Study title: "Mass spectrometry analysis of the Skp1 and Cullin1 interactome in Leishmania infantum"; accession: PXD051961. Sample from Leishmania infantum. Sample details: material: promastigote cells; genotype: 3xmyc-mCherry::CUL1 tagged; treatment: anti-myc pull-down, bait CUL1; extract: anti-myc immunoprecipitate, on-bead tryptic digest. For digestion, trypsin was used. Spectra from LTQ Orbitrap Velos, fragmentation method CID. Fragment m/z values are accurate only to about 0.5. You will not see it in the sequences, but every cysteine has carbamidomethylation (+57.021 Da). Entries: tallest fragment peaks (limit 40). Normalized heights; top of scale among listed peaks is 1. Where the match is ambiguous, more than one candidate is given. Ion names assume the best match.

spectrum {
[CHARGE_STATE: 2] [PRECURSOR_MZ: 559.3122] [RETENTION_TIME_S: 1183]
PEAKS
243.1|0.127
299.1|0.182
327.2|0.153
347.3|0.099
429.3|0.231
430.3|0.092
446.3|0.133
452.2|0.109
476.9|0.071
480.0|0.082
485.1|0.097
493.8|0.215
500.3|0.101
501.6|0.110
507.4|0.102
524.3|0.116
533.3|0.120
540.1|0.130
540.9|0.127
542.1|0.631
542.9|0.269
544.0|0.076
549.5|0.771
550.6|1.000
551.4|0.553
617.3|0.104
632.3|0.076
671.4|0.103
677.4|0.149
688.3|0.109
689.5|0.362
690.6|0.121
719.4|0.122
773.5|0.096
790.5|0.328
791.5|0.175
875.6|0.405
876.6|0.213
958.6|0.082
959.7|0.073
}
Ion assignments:
243.1	b2
429.3	b3
430.3	b3 iso1
485.1	y4
542.1	y5
542.9	y5 iso1
550.6	prec-H2O++
689.5	y6
690.6	y6 iso1
875.6	y7
876.6	y7 iso1
Peptide: NQWFGPLKK (99%)
Modified residues: none
Elemental formula: C54H80N14O12
Intensity explained: 43%
Bonds covered: 4 of 8
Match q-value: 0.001
Residues the ladder does not order: N1-Q2, P6-K9